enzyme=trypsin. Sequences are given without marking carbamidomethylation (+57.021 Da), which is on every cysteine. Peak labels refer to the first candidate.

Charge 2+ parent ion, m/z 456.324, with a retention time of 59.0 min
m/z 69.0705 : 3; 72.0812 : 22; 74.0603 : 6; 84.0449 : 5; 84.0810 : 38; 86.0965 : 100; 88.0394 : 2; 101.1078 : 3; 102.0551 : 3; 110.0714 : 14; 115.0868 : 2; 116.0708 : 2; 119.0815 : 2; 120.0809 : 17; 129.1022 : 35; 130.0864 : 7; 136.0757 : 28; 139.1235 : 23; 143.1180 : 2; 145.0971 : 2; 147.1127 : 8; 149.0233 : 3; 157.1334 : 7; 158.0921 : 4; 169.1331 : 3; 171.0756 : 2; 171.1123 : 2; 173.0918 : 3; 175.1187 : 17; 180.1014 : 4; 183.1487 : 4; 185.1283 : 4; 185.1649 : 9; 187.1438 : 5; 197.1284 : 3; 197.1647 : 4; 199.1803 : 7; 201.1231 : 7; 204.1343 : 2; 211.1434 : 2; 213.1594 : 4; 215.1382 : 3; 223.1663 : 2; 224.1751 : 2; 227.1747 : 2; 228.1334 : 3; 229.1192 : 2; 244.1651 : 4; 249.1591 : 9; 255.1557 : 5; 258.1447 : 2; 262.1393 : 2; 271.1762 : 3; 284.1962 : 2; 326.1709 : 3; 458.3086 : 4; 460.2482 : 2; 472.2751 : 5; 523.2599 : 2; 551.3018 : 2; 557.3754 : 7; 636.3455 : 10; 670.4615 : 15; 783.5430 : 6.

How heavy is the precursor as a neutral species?
Take the m/z, subtract 1.00728, multiply what remains by 2, and you get 910.633 Da.

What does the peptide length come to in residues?
Peptide length = 8 residues.

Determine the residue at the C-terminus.
Arginine, R.

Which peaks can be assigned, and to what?
y1 175.1187 | y4 458.3086 | y5 557.3754 | y6 670.4615 | y7 783.5430 | y1-NH3 158.0921 | y2-NH3 271.1762 | b2-H2O 224.1751 | a1 101.1078 | internal LVA 284.1962 | imm. V 72.0812 | imm. K-NH3 84.0810 | imm. L/I 86.0965

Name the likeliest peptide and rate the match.
KLLVAVLR
Confidence: very strong

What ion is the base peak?
m/z 86.0965 is labelled imm. L/I, which refers to the immonium ion of leucine or isoleucine.